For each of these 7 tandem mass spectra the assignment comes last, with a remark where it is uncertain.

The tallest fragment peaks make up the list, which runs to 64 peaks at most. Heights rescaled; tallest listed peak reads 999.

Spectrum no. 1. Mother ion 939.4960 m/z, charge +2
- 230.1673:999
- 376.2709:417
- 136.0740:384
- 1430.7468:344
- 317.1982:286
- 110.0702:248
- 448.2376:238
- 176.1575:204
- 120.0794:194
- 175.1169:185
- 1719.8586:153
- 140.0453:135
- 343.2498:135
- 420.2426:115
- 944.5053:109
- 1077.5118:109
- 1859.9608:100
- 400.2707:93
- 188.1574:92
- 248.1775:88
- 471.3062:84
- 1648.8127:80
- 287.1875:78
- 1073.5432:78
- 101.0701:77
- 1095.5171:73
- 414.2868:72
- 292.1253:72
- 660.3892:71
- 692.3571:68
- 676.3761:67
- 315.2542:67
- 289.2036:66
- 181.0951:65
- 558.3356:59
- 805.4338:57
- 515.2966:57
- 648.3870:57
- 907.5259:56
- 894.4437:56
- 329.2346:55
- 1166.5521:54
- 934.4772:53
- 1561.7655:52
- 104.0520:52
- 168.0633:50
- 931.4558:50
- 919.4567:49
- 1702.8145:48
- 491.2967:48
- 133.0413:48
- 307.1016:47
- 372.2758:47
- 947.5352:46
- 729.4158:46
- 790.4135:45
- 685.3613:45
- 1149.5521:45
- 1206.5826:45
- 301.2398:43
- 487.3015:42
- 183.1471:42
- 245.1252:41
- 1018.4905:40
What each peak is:
175.1169  y1
729.4158  y7
944.5053  y9
1073.5432  y10
1430.7468  y13
317.1982  b1
448.2376  b2
692.3571  b4
805.4338  b5
934.4772  b6
1206.5826  b9
289.2036  a1
420.2426  a2
104.0520  imm. M
120.0794  imm. F
230.1673  whole tag
Peptide: [+229.1629]-SMPFIENTGPLSSIR (prob. 90%)
Molecular formula: C80[13C]4H137N20[15N]O25S
Backbone bonds with an ion: 8 of 14
Residues whose order the peaks leave open: P3-F4, N7-T8, P10-I14

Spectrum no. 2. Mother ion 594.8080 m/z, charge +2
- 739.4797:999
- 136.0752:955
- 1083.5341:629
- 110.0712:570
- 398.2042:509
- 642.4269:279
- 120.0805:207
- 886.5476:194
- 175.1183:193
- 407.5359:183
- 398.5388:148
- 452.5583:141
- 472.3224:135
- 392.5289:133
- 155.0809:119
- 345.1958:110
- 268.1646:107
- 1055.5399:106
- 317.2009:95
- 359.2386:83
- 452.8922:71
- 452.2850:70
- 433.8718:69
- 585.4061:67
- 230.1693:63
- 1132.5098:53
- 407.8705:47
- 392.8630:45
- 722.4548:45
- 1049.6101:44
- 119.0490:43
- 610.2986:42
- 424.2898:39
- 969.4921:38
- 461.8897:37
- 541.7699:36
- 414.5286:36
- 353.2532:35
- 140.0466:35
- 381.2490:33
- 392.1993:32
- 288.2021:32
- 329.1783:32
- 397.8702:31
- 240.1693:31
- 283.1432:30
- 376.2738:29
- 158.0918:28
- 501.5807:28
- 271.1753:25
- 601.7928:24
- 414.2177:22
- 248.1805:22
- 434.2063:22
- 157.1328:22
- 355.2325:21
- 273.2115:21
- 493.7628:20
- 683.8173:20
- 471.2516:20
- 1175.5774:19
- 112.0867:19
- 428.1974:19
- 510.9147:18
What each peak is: -
Peptide: unidentified

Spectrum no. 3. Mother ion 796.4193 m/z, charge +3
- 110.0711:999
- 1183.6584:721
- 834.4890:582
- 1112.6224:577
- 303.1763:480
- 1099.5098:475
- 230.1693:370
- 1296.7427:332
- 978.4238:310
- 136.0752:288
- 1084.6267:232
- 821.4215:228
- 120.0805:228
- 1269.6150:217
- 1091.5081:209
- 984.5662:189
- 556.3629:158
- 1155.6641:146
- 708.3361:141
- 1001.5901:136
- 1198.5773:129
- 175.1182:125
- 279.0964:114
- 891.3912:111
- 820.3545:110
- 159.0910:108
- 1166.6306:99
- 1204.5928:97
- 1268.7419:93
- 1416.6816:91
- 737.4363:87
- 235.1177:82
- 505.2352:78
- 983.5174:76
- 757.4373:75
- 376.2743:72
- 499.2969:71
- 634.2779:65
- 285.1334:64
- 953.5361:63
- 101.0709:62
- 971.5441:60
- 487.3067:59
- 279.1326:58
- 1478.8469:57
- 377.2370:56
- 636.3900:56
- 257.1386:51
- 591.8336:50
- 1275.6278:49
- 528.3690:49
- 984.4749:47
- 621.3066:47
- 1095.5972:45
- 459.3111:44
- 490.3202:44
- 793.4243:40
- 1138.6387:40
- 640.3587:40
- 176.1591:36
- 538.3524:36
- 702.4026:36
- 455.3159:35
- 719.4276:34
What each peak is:
175.1182  y1
303.1763  y2
505.2352  y4
634.2779  y5
820.3545  y6
891.3912  y7
978.4238  y8
1091.5081  y9
1204.5928  y10
1275.6278  y11
757.4373  b4
984.5662  b6
1112.6224  b7
1183.6584  b8
1296.7427  b9
1095.5972  b7-NH3
1166.6306  b8-NH3
640.3587  b9-NH3^2
1478.8469  b11-H2O
1084.6267  a7
1155.6641  a8
1268.7419  a9
101.0709  imm. Q
159.0910  imm. W
230.1693  whole tag
Peptide: [+229.1629]-RIEELNQALISAWESDQR (prob. 99%)
Molecular formula: C100[13C]4H168N29[15N]O34
Backbone bonds with an ion: 12 of 17
Residues whose order the peaks leave open: R1-E4, L5-N6, S15-D16

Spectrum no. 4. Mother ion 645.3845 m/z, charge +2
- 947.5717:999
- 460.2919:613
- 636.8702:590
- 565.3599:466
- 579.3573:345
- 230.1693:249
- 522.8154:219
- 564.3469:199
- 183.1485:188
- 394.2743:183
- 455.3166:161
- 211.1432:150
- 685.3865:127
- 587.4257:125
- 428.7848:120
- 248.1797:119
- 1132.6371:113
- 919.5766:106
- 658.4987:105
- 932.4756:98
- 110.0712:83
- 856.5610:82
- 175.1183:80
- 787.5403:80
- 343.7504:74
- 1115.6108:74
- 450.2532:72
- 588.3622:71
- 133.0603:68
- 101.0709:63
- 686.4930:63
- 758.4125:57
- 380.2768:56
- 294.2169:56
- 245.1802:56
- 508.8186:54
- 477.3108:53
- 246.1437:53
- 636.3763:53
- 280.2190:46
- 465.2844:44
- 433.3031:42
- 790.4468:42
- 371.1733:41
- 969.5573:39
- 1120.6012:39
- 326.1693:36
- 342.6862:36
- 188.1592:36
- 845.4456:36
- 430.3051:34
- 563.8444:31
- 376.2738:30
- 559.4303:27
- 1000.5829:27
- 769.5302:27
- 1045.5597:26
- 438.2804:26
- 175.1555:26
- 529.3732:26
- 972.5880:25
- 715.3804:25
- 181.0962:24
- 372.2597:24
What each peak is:
133.0603  y1
246.1437  y2
587.4257  b1
686.4930  b2
787.5403  b3
947.5717  b4
522.8154  b5^2
579.3573  b6^2
326.1693  y3-NH3
769.5302  b3-H2O
465.2844  b4-H2O^2
559.4303  a1
658.4987  a2
919.5766  a4
636.3763  parent-H2O^2
636.8702  parent-NH3^2
371.1733  internal C[+57.0215]PL
230.1693  whole tag
Peptide: [+229.1629]-K[+229.1629]VTC[+57.0215]PLN (prob. 85%)
Molecular formula: C51[13C]8H102N12[15N]2O15S
Backbone bonds with an ion: 6 of 6
Residues whose order the peaks leave open: none

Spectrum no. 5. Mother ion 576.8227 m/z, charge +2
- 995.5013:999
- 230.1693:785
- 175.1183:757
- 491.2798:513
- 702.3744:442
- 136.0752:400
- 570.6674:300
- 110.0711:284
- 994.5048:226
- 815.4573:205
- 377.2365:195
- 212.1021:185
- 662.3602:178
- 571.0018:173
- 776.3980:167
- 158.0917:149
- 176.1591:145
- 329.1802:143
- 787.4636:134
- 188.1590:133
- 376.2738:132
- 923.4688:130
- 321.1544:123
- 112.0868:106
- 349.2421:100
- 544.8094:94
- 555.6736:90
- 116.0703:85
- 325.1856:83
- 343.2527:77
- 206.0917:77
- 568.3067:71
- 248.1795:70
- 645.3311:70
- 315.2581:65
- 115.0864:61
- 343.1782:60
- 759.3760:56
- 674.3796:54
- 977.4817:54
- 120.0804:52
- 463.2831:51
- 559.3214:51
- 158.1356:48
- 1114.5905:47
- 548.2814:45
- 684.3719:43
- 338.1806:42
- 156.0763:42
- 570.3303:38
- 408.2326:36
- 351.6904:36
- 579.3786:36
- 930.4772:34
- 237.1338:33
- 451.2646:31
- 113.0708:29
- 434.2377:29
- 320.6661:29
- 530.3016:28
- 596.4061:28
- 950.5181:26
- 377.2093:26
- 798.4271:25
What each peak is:
175.1183  y1
338.1806  y2
451.2646  y3
662.3602  y5
776.3980  y6
377.2365  b1
491.2798  b2
702.3744  b4
815.4573  b5
158.0917  y1-NH3
321.1544  y2-NH3
434.2377  y3-NH3
548.2814  y4-NH3
645.3311  y5-NH3
759.3760  y6-NH3
798.4271  b5-NH3
349.2421  a1
463.2831  a2
674.3796  a4
787.4636  a5
568.3067  parent-NH3^2
212.1021  internal NP
325.1856  internal PNL
112.0868  imm. R-NH3
120.0804  imm. F
136.0752  imm. Y
230.1693  whole tag
Peptide: [+229.1629]-FNPNLYR (prob. 80%)

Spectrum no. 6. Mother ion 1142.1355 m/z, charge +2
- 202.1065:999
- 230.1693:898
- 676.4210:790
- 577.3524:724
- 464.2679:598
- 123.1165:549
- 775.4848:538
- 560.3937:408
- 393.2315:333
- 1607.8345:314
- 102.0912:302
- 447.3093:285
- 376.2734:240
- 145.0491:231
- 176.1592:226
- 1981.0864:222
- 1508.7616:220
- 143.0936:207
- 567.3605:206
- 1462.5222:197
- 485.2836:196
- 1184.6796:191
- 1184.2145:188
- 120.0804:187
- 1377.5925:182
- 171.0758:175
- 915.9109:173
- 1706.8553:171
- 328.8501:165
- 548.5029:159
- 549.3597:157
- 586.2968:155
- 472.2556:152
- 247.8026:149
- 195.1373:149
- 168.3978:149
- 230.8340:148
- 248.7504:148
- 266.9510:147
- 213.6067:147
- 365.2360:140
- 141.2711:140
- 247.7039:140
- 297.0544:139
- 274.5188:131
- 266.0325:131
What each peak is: -
Peptide: unknown

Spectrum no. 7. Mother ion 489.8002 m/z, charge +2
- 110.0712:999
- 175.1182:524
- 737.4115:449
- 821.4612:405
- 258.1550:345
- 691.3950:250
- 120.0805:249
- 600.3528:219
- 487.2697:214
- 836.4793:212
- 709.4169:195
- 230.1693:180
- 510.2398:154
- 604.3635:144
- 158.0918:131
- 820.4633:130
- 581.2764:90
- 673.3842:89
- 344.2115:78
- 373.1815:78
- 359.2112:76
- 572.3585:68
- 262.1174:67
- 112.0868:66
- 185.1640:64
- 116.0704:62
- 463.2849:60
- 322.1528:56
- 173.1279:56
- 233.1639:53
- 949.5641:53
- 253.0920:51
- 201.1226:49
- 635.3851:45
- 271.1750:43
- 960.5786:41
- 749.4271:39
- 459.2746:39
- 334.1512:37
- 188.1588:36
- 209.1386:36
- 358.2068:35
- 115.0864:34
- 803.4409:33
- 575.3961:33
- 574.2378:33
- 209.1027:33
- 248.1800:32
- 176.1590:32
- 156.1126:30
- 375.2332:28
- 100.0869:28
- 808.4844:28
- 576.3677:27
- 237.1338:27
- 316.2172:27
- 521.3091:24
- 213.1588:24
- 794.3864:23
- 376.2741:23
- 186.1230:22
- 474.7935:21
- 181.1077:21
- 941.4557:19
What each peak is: -
Peptide: none found

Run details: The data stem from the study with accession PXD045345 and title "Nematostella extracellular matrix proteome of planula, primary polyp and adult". The sample was obtained from Nematostella vectensis. Mesoglea decellularized with N-lauryl-sarcosinate and water washes; proteins solubilized in 1 M DTT at 90 °C, TCA precipitated, SP3 trypsin digestion, TMT10plex labelling pooled as TMT9plex, offline high pH RP fractionation, LC-MS/MS on Q Exactive. The peptides come from proteins digested with trypsin. Analysis was carried out on Q Exactive.